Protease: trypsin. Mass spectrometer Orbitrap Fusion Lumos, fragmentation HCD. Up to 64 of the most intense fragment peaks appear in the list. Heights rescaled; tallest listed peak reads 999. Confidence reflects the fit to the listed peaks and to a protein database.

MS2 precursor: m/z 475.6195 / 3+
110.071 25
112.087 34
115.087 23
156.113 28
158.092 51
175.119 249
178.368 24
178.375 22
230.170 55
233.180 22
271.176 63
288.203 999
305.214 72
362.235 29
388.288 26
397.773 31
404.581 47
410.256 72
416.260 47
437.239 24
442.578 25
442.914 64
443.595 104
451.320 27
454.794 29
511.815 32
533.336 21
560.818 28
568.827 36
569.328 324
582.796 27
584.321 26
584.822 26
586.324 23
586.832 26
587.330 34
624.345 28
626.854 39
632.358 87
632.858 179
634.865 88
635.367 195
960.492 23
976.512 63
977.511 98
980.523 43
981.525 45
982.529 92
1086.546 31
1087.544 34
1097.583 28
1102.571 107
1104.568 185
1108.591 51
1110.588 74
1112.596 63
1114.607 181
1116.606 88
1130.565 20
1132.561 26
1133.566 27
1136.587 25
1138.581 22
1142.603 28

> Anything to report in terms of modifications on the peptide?
Modified: yes (a TMTpro tag on the N-terminus and a TMTpro tag on K2).

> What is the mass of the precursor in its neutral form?
Computed: 1423.837 Da. Method: (m/z − 1.00728) × 3.

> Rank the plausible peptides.
* (tmtpro)-GK(tmtpro)NNDLR, probability 0.99

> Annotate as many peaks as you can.
y1 = 175.12, y2 = 288.20, b1 = 362.24, b2++ = 397.77, b3++ = 454.79, b4++ = 511.82, b5++ = 569.33, y1-NH3 = 158.09, y2-NH3 = 271.18, b5-NH3++ = 560.82, imm. R-NH3 = 112.09, intact tag = 305.21

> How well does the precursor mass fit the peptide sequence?
The expected m/z is 475.6204, making the error -1.8 ppm.

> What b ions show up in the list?
b1, b2, b3, b4 and b5.